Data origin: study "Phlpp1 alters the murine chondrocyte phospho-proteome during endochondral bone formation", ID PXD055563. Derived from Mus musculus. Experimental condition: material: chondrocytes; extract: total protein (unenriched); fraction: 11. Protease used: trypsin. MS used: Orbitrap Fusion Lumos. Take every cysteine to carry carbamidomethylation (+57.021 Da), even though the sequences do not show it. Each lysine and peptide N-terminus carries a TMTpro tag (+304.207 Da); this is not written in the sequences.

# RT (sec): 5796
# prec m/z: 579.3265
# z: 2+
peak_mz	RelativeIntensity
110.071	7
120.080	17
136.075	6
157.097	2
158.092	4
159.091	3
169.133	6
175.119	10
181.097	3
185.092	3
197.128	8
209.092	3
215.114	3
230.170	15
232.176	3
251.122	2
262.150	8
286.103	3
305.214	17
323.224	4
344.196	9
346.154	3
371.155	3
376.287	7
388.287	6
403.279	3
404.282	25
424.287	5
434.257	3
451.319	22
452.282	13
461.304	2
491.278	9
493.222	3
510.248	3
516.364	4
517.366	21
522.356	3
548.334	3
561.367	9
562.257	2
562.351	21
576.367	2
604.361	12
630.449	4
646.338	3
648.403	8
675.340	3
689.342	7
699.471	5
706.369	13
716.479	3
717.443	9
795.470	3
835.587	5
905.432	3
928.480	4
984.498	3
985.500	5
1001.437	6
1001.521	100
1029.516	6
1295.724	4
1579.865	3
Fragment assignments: 175.12 is y1; 510.25 is y4; 706.37 is y6; 452.28 is b1; 648.40 is b3; 795.47 is b4; 158.09 is y1-17; 215.11 is y2-17; 346.15 is y3-17; 493.22 is y4-17; 689.34 is y6-17; 424.29 is a1; 120.08 is imm. F; 305.21 is cleaved tag
Peptide matches:
1. FPVFMGR 90%
Calculated monoisotopic mass: 1156.6388 Da
Precursor mass error: -0.3 ppm
Share of listed intensity explained: 21%
Bond coverage: 4 of 6
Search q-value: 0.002
From protein: Plasma protease C1 inhibitor (Serping1, P97290)
Position in protein: 492-498
Protein's organism: Mus musculus
Neutral mass: 1156.638 Da
Order not shown by the fragments: P2-V3, M5-G6